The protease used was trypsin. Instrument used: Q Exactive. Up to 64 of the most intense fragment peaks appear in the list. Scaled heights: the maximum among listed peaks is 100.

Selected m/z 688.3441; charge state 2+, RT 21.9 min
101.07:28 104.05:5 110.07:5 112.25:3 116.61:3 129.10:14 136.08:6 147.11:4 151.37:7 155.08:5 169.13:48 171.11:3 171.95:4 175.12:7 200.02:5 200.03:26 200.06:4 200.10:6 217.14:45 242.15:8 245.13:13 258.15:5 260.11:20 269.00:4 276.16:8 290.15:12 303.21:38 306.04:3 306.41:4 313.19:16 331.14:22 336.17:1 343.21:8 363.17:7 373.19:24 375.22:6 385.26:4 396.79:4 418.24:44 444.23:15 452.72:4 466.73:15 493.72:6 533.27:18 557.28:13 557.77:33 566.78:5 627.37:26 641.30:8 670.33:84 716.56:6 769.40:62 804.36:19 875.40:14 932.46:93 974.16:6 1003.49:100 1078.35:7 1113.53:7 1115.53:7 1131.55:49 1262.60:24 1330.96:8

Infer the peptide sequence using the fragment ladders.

The precursor is at m/z 688.3441, its charge is 2+, and its neutral mass is 1374.674 Da.

The y-ion series, read from the C-terminus, with a start of 19.018 (water plus a proton):
y1 147.11: +128.09 = K
y2 303.21: +156.10 = R
y3 418.24: +115.03 = D
y4 533.27: +115.03 = D
y5 670.33: +137.06 = H
y6 769.40: +99.07 = V
y7 932.46: +163.06 = Y
y8 1003.49: +71.03 = A
y9 1131.55: +128.06 = Q
y10 1262.60: +131.05 = M
MH+ minus the last y ion: 113.08 = L/I

From the N-terminus, the b series, with one proton (1.007) as its origin:
b2 245.13: +244.12 = perhaps F + P, or L/I + M (order unknown)
b3 373.19: +128.06 = Q
b4 444.23: +71.04 = A

The sequence assigned to this spectrum is IMQAYVHDDRK, and its computed mass is 1374.671 Da. The masses do not tell L from I, so that choice is not read from the ladders.

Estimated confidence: 99%
Peak annotations:
ion	m/z
Q immonium	101.07
M immonium	104.05
H immonium	110.07
y1-18	129.10
Y immonium	136.08
y1	147.11
int QA	200.10
a2	217.14
b2	245.13
int MQ	260.11
y2	303.21
int MQA	331.14
int QAY	363.17
b3	373.19
y3	418.24
b4	444.23
y7^2+	466.73
y4	533.27
y9-18^2+	557.28
y9-17^2+	557.77
y5	670.33
y6	769.40
y7	932.46
y8	1003.49
y9	1131.55
y10	1262.60